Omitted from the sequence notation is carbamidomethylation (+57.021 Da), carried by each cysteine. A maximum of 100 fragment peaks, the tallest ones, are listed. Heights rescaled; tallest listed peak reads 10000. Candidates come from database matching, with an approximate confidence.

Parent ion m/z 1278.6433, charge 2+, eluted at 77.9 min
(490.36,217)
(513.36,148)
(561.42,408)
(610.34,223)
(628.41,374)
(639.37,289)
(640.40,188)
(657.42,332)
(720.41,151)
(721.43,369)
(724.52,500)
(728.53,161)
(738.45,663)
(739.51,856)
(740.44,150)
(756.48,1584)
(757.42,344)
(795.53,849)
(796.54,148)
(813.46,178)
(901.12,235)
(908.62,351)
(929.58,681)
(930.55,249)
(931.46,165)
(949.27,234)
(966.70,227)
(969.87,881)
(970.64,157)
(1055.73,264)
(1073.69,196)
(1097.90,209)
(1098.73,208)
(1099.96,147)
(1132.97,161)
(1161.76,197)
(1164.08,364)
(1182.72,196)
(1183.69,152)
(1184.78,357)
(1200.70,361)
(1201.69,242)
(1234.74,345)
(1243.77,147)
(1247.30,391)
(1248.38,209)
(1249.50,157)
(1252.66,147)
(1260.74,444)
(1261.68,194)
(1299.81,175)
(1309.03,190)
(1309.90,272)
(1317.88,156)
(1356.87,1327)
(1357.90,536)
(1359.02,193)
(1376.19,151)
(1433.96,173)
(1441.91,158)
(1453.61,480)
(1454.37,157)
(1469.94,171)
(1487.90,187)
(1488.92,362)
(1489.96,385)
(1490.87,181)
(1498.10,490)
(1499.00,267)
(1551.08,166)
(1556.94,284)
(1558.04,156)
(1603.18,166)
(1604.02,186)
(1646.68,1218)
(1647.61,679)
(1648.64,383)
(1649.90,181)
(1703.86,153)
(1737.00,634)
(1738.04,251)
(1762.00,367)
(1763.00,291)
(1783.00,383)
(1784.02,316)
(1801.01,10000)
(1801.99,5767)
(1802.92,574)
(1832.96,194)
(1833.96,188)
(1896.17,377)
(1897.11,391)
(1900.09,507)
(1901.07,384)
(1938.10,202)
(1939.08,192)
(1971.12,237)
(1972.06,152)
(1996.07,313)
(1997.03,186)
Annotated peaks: y4 at 490.36 | y5 at 561.42 | y6 at 724.52 | y7 at 795.53 | y8 at 908.62 | y9 at 1055.73 | y10 at 1184.78 | y12 at 1356.87 | y14 at 1556.94 | y16 at 1801.01 | y16^2 at 901.12 | y17 at 1900.09 | y18 at 1971.12 | b6 at 657.42 | b7 at 756.48 | b11 at 1200.70 | b16 at 1762.00 | b17 at 1832.96 | b18 at 1996.07 | y16-H2O at 1783.00 | b6-H2O at 639.37 | b7-H2O at 738.45 | b7-NH3 at 739.51 | b7-NH3 13C at 740.44 | b7 13C at 757.42 | y7 13C at 796.54 | b11 13C at 1201.69 | y12 13C at 1357.90 | y14 13C at 1558.04 | b16 13C at 1763.00 | y16 13C at 1801.99 | b17 13C at 1833.96 | y17 13C at 1901.07 | y18 13C at 1972.06 | b18 13C at 1997.03
Peptide matches: {"TQLQDAVPM[Oxidation]SLGDEFIAYATTLR": "secure, 99%"}
PTMs: oxidation on M9
Molecular formula: C112H178N28O38S
Monoisotopic mass: 2555.2578 Da
Explained intensity: 61%
Protein: Aspartate ammonia-lyase (aspA, U1EXG3)
Organism: Cutibacterium granulosum
Observed mass: 2555.272 Da
Order not fixed by the main ion series: T1-D5, P8-M9, S10-L11, G12-D13, T20-R23

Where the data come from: Source species: Cutibacterium granulosum DSM 20700. Enzyme used for proteolysis: trypsin. The instrument in this experiment was Orbitrap Fusion Lumos; ions were fragmented by CID. Low-resolution MS/MS; allow 0.5 m/z on fragment masses.